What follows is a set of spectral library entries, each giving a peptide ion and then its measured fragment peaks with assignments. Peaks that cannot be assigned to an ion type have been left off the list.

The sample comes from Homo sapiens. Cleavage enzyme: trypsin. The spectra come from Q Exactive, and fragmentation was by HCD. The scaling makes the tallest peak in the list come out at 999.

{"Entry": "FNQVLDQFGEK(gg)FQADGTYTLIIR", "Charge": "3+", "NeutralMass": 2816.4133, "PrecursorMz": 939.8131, "productMz": [120.081,390.178,101.072,262.119,1122.619,936.554,175.119,1051.582,288.204,1250.678,243.109,615.421,136.076,489.247,778.484,1397.747,576.280,228.135,200.140,401.288,373.152,187.145,187.072,245.092,342.178,244.094,357.178,429.211,514.372,199.181,229.119,276.135,215.140,472.221,1099.558,461.250,518.273,227.176,201.124,879.535], "int": [999,553,521,427,422,380,343,324,224,217,192,186,185,181,172,170,159,156,148,147,142,140,137,123,111,110,109,100,98,90,88,87,83,77,73,72,71,70,68,67], "assignment": ["F immonium","b3","Q immonium","b2","y10","y8","y1","y9","y2","y11","internal NQ","y5","Y immonium","b4","y6","y12","internal FGEK(gg)","internal QV","internal QV-CO","y3","b3-NH3","internal TL-CO","internal GE","b2-NH3","internal NQV","internal DQ","internal LDQ","internal GEK(gg)","y4","internal LI-CO","internal LD","internal QF","internal TL","b4-NH3","y18-H2O++","a4","internal K(gg)FQ","internal LI","internal LD-CO","y7"]}
ID confidence: 99%

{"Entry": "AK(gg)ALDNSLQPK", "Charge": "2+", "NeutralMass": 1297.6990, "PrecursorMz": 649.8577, "productMz": [244.166,985.534,297.156,129.103,314.183,914.497,801.414,385.220,226.155,355.202,354.214,147.113,686.384,372.224,430.195,572.343,498.305,1055.549,101.072,968.505,130.087,427.266,339.203], "int": [999,825,401,379,370,333,219,215,185,149,149,147,136,97,73,63,61,60,59,53,53,52,50], "assignment": ["y2","y9","b2-NH3","y1-H2O","b2","y8","y7","b3","y2-H2O","y3-NH3","y3-H2O","y1","y6","y3","internal LDNS","y5","b4","b9","Q immonium","y9-NH3","y1-NH3","internal K(gg)AL","internal LQP"]}
ID confidence: 99%

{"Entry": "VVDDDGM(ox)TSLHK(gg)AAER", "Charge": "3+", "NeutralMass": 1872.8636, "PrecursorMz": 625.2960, "productMz": [171.150,199.144,806.373,838.373,825.433,446.237,175.119,688.375,633.833,665.834,375.199,1126.601,829.865,938.515,1025.557,413.220,723.844,723.345,110.072,691.346,829.364,748.862,563.803,887.906,115.087,855.904,403.110,304.162,143.082,513.280,231.061,215.103,346.089,288.083,780.861,330.129,435.119,637.323,554.802,555.293], "int": [999,294,227,186,178,174,171,156,108,99,94,88,75,74,73,70,61,60,56,56,52,50,50,50,46,40,39,39,33,32,31,27,25,23,21,20,20,19,17,17], "assignment": ["a2","b2","y14-CH4SO++","y14++","y6","y4","y1","y5","y11-CH4SO++","y11++","y3","y9","y14-NH3++","y7","y8","y6++","y12++ isotope","y12++","H immonium","y12-CH4SO++","y14-H2O++","y13-CH4SO++","y9++","y15++","internal AA-CO","y15-CH4SO++","internal DDDG","y2","internal AA","y8++","internal DD","internal VD","internal DDD","internal DDG","y13++","internal VDD","internal DDGM(ox)","y10++","y9-H2O++","y9-NH3++"]}
ID confidence: 99%

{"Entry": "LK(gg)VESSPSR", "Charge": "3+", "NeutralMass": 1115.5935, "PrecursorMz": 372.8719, "productMz": [359.204,180.106,175.119,262.152,102.056,533.270,446.237,356.230,342.177,455.300,341.193,662.312,158.093], "int": [999,392,359,285,275,220,130,96,93,81,70,66,65], "assignment": ["y3","y3++","y1","y2","E immonium","y5","y4","b2","y3-NH3","b3","y3-H2O","y6","y1-NH3"]}
ID confidence: 99%